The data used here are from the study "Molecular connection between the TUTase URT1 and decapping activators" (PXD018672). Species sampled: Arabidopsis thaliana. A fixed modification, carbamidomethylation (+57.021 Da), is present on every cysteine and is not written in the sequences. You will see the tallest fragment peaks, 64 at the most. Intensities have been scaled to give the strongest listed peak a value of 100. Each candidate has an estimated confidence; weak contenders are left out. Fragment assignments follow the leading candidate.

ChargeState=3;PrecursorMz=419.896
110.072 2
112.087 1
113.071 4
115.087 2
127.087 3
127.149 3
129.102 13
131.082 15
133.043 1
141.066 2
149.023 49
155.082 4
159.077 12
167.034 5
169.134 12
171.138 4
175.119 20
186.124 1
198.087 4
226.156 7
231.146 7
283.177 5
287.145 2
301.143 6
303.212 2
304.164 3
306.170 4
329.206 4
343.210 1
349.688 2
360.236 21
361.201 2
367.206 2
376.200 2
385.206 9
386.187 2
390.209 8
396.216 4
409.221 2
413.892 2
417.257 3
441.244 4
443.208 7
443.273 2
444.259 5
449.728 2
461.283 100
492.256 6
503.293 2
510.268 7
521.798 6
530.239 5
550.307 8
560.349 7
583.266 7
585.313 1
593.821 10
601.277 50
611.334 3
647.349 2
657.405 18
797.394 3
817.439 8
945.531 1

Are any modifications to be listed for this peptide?
No modifications to list.

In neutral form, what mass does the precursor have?
Result 1256.666 Da; calc: (m/z − 1.00728) × 3.

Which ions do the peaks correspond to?
y1 +R	175.119
y2 +K	303.212
y3 +G	360.236
y4 +T	461.283
y4++	231.146
y5 +V	560.349
y6 +P	657.405
y6++	329.206
y7 +C	817.439
y7++	409.221
y8 +K	945.531
y9++ +P	521.798
y10++ +G	550.307
y10+++	367.206
y11++ +S	593.821
y11+++	396.216
b2 +AS	159.077
b5 +GPK	441.244
b6 +C	601.277
b6++	301.143
b8 +PV	797.394
b9++ +T	449.728
y3-NH3	343.210
y4-H2O	443.273
y4-NH3	444.259
y11-NH3++	585.313
b2-H2O	141.066
b3-H2O	198.087
b6-H2O	583.266
a2	131.082
p-H2O+++	413.892
internal GP-CO	127.087
internal GP	155.082
internal GK	186.124
internal PK	226.156
internal GPK	283.177
internal PKC	386.187
internal GPKC	443.208
imm R-NH3	112.087
imm C(cam)	133.043

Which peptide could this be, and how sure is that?
ASGPKCPVTGKR (0.99)